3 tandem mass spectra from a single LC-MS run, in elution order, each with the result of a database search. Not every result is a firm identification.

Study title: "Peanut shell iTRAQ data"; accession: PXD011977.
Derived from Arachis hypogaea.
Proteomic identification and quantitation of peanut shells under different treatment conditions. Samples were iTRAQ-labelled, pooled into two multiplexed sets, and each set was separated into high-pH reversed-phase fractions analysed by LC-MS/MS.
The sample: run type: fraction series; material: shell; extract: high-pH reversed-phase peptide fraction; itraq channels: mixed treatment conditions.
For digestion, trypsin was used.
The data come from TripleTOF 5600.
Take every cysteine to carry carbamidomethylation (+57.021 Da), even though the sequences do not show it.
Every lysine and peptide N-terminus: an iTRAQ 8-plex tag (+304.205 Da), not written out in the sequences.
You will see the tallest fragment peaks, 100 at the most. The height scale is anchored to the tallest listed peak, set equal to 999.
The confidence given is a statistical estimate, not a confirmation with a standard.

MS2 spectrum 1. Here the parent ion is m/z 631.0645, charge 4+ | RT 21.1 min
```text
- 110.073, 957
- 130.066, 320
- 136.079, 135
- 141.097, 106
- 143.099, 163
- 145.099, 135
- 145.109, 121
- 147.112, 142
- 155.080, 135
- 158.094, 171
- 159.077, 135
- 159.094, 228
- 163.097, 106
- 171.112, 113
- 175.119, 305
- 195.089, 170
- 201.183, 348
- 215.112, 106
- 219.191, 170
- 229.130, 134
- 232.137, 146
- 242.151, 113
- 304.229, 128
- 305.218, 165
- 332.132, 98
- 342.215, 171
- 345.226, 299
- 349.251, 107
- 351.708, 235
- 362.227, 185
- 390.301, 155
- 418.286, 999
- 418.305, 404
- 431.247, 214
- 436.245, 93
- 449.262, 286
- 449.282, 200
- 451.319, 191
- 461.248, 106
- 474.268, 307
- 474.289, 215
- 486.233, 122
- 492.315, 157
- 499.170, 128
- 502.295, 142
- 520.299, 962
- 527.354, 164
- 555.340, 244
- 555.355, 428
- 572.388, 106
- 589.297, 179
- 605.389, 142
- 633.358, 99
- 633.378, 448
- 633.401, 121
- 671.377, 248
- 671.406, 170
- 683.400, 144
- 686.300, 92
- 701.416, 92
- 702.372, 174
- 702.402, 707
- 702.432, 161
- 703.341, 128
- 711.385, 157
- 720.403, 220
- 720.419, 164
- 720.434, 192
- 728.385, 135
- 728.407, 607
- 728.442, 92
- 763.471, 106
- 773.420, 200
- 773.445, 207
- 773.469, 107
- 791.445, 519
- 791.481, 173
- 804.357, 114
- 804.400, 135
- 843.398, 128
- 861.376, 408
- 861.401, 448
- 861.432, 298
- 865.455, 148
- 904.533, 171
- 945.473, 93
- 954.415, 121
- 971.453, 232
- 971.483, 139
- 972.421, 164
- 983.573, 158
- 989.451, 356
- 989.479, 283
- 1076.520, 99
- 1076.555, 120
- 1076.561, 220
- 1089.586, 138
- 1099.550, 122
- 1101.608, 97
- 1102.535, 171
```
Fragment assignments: y(1) = 175.119, y(4) = 461.248, y(6) = 671.377, y(7) = 728.407, y(8) = 865.455, y(10) = 1076.561, b(1) = 418.305, b(2) = 555.355, b(3) = 683.400, b(3)++ = 342.215, b(5)++ = 436.245, b(7) = 1099.550, y(1)-NH3 = 158.094, y(2)-NH3 = 229.130, y(7)-NH3 = 711.385, y(13)-NH3++ = 702.372, a(1) = 390.301, a(2) = 527.354, immonium H = 110.073, immonium W = 159.094, whole tag = 305.218
Candidate peptides:
1. LHQMGLDWSAPNHGPIQSAR selected as M+2: good, 95%
Backbone bonds with an ion: 11 of 19

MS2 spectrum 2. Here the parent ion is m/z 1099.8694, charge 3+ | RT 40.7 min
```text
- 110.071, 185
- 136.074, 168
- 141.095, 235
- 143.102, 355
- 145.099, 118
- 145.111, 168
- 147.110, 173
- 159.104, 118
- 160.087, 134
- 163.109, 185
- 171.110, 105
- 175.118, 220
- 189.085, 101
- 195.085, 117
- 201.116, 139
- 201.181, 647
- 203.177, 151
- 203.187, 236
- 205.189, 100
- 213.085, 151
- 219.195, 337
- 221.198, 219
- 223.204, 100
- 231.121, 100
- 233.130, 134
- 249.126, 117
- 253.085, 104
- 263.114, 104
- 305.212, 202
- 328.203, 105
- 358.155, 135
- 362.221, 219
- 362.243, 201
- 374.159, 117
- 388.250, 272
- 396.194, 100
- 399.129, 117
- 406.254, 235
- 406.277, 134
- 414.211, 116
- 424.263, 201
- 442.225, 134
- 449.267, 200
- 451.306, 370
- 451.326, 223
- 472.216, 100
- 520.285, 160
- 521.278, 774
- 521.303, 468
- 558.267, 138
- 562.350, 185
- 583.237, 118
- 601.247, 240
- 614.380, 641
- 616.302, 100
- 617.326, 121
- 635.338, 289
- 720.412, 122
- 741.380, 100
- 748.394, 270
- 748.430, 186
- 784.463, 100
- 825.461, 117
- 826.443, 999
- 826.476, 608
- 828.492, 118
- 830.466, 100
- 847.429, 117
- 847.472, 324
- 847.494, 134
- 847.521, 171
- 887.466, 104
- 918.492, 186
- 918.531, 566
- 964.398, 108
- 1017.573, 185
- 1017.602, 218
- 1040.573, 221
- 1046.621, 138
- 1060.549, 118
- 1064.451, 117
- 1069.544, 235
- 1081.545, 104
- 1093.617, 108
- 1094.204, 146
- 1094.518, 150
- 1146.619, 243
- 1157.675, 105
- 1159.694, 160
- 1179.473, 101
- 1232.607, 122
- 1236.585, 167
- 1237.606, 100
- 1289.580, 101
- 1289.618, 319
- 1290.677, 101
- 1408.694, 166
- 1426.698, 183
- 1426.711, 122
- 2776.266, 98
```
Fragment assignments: y(1) = 451.326, y(2) = 614.380, y(4) = 826.476, y(6) = 1069.544, y(7) = 1232.607, y(8) = 1289.618, y(9) = 1426.698, b(1) = 406.254, b(2) = 521.278, b(3) = 635.338, b(4) = 748.430, b(5) = 847.494, b(6) = 918.531, b(7) = 1017.602, b(8) = 1146.619, b(10) = 1408.694, b(19)++ = 1236.585, b(3)-H2O = 617.326, b(5)-NH3 = 830.466, a(4) = 720.412, prec-NH3+++ = 1094.204, HGY internal = 358.155, N(+0.98)NIV internal = 442.225, immonium H = 110.071, immonium Y = 136.074, whole tag = 305.212
Candidate peptides:
1. TN(+0.98)NIVAVEFDTFTNHGYQDPDYK: fair, 75%
2. TNN(+0.98)IVAVEFDTFTNHGYQDPDYK: speculative, 20%
Too few site-determining ions to place the modification firmly.
Taxon: Arachis hypogaea

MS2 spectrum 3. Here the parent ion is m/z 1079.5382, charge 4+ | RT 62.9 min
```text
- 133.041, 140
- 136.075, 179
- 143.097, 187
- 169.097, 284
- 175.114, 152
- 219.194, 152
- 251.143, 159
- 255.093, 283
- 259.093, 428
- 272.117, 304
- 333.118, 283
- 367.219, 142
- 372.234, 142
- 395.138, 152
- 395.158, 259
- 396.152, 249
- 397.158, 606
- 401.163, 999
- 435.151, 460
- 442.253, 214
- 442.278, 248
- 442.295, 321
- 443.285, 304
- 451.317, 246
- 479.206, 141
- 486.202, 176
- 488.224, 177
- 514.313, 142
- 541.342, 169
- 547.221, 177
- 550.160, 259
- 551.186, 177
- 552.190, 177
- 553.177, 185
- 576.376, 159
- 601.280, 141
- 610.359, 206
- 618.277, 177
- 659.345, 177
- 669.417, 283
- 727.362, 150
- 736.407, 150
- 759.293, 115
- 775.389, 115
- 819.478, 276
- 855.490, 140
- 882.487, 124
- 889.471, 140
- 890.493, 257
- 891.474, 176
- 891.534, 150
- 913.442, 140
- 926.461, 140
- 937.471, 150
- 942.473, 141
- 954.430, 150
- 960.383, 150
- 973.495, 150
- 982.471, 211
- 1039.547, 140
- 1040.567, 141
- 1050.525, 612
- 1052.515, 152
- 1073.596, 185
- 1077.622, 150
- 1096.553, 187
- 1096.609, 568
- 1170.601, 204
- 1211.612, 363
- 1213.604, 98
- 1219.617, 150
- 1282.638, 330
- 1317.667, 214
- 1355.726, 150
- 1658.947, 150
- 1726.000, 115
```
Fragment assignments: y(1) = 175.114, y(4) = 442.278, y(5) = 541.342, y(6) = 669.417, y(7) = 855.490, y(9) = 1039.547, y(10) = 1096.609, y(11) = 1211.612, y(12) = 1282.638, b(3) = 576.376, b(5) = 819.478, b(6) = 890.493, b(7) = 1050.525, b(10) = 1317.667, immonium C(cam) = 133.041, y(9) M+1 = 1040.567
Candidate peptides:
1. TAVENACPAVVSCADIVALAAEVSSELAN(+0.98)GPSWQVPLGR selected as M+1: good, 90%
Backbone bonds with an ion: 14 of 38